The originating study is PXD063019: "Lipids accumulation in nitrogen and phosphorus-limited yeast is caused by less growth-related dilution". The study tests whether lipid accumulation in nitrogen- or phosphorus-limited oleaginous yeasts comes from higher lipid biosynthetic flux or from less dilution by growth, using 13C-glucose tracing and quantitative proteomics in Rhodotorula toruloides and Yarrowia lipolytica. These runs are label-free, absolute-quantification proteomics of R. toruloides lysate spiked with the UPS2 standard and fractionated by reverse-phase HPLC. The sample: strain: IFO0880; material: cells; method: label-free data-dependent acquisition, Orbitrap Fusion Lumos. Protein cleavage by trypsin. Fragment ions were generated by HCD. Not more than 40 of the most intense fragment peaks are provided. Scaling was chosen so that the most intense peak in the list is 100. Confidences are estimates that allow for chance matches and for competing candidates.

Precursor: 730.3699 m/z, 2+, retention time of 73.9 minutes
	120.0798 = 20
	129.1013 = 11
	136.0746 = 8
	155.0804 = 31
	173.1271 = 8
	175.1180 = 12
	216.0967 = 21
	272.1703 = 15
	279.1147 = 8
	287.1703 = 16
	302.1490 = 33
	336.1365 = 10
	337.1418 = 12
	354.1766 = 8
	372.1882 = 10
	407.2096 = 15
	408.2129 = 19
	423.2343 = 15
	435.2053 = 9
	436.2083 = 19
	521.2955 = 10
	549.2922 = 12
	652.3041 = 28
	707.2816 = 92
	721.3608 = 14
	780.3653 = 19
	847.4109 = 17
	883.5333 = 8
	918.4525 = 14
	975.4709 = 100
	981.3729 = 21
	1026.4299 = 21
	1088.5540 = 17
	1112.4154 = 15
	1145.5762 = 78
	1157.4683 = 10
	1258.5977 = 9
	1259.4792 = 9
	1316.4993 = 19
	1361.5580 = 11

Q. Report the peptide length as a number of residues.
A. 14 amino acid residues.

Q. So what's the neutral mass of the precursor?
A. 1458.725 Da, where the mass equals 2 times (m/z − 1.00728).

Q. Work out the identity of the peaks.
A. 975.47 -> y8 | 1145.58 -> y10 | 216.10 -> b3 | 120.08 -> imm(F) | 847.41 -> y6 | 1088.55 -> y9 | 272.17 -> y2 | 721.36 -> precursor-H2O++ | 918.45 -> y7 | 175.12 -> y1 | 372.19 -> b5 | 354.18 -> b5-H2O

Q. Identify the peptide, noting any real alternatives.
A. SAGVGIGASC[+125.0477]FIPR [confident]

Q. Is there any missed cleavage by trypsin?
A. None were missed.

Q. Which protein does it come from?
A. Chitin synthase III catalytic subunit-domain containing protein (AAT19DRAFT_13871, A0A2T0AA19, Rhodotorula toruloides), residues 82 to 95 (not unique: other genes encoding it, 2).

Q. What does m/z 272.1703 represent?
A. Peak at m/z 272.1703, assigned y2: the last 2 residues (PR), charge 1+.